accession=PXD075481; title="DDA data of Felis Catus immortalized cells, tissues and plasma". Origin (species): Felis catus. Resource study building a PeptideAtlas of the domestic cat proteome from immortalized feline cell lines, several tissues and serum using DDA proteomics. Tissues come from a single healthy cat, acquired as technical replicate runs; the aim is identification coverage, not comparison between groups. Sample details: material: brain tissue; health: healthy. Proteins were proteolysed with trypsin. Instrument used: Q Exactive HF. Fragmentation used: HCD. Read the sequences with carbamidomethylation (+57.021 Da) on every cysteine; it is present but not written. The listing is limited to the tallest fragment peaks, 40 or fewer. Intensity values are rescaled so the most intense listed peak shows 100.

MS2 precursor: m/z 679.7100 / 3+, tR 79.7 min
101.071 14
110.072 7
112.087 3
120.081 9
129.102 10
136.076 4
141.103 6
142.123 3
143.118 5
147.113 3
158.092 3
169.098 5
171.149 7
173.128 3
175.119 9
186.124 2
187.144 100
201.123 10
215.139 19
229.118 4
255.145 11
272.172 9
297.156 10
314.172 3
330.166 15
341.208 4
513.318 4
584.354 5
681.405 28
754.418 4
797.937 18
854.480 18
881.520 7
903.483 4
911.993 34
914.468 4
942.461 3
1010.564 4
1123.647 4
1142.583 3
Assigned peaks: 187.14 [a2]; 911.99 [y16^2]; 681.41 [y6]; 215.14 [b2]; 854.48 [y15^2]; 797.94 [y14^2]; 330.17 [b3]; 101.07 [immonium Q]; 255.15 [y2-NH3]; 201.12 [int. IS]; 297.16 [int. PAQ]; 175.12 [y1]; 272.17 [y2]; 881.52 [y8]; 141.10 [int. PA-CO]; 584.35 [y5]; 169.10 [int. PA]; 1010.56 [y9]; 903.48 [y16-NH3^2]; 341.21 [y6^2]; 914.47 [b8]; 513.32 [y4]; 1123.65 [y10]; 754.42 [y13^2]; 229.12 [int. LD]; 112.09 [immonium R-NH3]; 173.13 [int. IS-CO]; 158.09 [y1-NH3]
Call: TLDISNNRLESLPAQLPR
P(correct): 0.99
Elemental formula: C87H149N27O29 | Calculated mass: 2036.1015 Da | Backbone bonds with an ion: 12 of 17 | Protein's organism: Felis catus | Measured neutral mass: 2036.108 Da | Residues whose order the peaks leave open: T1-L2, N6-R8, S11-L12, Q15-L16